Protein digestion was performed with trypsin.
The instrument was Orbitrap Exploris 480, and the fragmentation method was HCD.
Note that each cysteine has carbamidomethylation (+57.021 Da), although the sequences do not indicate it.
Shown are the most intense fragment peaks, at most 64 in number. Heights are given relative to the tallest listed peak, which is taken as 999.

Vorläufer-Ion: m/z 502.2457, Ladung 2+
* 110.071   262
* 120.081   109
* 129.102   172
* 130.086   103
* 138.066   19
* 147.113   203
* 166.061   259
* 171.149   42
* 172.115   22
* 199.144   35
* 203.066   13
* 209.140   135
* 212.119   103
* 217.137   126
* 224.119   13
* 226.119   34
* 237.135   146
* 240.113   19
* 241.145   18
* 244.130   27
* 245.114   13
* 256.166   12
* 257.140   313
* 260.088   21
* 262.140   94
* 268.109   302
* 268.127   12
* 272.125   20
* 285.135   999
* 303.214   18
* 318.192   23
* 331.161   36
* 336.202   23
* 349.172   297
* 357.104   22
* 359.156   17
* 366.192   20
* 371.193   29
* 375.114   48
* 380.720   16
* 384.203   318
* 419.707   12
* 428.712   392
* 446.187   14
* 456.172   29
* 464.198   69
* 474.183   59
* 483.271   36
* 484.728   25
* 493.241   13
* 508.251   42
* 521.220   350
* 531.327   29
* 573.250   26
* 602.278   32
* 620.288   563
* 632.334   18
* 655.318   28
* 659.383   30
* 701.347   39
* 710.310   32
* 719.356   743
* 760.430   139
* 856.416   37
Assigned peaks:
y1 +K	147.11
y2 +D	262.14
y3 +S	349.17
y4 +D	464.20
y5 +G	521.22
y6 +V	620.29
y7 +V	719.36
y8 +H	856.42
y8²⁺	428.71
b2 +FH	285.14
b3 +V	384.20
b4 +V	483.27
b6 +GD	655.32
y1-H2O	129.10
y1-NH3	130.09
y2-H2O	244.13
y2-NH3	245.11
y3-H2O	331.16
y4-H2O	446.19
y6-H2O	602.28
y7-H2O	701.35
y8-H2O²⁺	419.71
b3-H2O	366.19
a2	257.14
precursor-H2O²⁺	493.24
internal-VV-CO	171.15
internal-VV	199.14
internal-DS	203.07
internal-HV-CO	209.14
internal-HV	237.14
internal-VVG	256.17
internal-GDS	260.09
internal-VGD	272.13
internal-HVV	336.20
internal-VGDS	359.16
internal-VVGD	371.19
internal-GDSD	375.11
H immonium	110.07
F immonium	120.08
Peptide call: FHVVGDSDK 0.99
Modified residues: none; Molecular formula: C44H66N12O15; Monoisotopic mass: 1002.4771 Da; Precursor mass error: -0.2 ppm; Explained intensity: 80%; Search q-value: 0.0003; Measured neutral mass: 1002.477 Da